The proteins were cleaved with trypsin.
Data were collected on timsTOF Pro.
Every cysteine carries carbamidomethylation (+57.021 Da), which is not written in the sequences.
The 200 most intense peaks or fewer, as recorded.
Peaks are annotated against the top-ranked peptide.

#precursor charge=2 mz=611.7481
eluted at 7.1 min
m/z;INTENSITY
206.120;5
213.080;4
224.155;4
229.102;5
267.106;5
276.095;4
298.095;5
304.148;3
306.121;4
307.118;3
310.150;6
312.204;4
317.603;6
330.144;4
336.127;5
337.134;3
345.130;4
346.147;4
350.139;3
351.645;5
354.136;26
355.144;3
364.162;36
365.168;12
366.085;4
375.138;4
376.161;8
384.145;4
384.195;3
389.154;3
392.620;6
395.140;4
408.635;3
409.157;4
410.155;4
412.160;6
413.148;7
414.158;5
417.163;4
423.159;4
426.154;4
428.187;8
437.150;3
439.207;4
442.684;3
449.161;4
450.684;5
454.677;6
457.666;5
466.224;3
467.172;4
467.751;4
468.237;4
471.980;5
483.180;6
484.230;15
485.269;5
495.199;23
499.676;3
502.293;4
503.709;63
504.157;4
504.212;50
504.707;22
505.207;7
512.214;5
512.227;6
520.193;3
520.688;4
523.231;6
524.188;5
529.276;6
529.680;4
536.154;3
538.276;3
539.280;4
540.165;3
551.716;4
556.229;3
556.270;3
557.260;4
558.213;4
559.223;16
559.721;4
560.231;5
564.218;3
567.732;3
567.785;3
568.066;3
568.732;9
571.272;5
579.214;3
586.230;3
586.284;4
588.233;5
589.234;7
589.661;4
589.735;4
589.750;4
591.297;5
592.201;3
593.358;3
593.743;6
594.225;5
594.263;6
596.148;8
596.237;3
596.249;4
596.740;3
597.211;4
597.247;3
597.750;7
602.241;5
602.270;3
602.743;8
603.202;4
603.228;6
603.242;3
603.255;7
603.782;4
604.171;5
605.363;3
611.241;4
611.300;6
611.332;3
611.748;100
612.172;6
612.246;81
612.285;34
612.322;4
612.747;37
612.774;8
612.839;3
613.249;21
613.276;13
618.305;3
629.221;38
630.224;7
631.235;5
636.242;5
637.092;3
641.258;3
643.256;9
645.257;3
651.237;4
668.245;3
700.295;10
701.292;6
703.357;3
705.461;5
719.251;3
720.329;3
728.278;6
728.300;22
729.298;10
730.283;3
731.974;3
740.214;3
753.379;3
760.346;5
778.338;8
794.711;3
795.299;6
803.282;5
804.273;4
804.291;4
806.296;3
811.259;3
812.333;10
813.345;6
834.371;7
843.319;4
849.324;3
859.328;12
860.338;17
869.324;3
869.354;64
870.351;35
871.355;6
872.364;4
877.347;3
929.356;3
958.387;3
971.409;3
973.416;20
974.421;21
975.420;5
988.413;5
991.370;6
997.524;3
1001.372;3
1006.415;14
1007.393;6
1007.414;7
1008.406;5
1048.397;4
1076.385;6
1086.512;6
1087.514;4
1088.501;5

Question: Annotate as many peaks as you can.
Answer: 364.162: y3 +CGK, 495.199: y4 +M, 594.263: y5 +V, 812.333: y6 +W[Dioxidation], 869.354: y7 +G, 1006.415: y8 +H, 503.709: y8^2, 354.136: b3 +SEH, 629.221: b5 +GW[Dioxidation], 728.300: b6 +V, 859.328: b7 +M, 1076.385: b9 +CG, 346.147: y3-18, 795.299: y6-17, 559.223: y9-18^2, 336.127: b3-18, 529.680: b9-18^2, 700.295: a6, 602.743: precursor-18^2, 603.228: precursor-17^2, 611.748: precursor^2, 267.106: internal EH, 276.095: internal GW[Dioxidation], 365.168: y3 isotope, 504.212: y8^2 isotope, 559.721: y9-18^2 isotope, 603.242: precursor-18^2 isotope, 612.246: precursor^2 isotope, 612.747: precursor^2 2nd isotope, 613.249: precursor^2 3rd isotope, 630.224: b5 isotope, 701.292: a6 isotope, 729.298: b6 isotope, 870.351: y7 isotope, 871.355: y7 2nd isotope, 872.364: y7 3rd isotope, 1007.414: y8 isotope

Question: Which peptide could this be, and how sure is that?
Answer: SEHGW[Dioxidation]VMCGK (very likely, 90%)

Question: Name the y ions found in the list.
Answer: y3, y4, y5, y6, y7 and y8.

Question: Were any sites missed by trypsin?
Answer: Zero.

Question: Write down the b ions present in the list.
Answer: b3, b5, b6, b7 and b9.

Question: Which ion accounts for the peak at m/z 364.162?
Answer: It is y3 at m/z 364.162: the last 3 residues (CGK), charge 1+.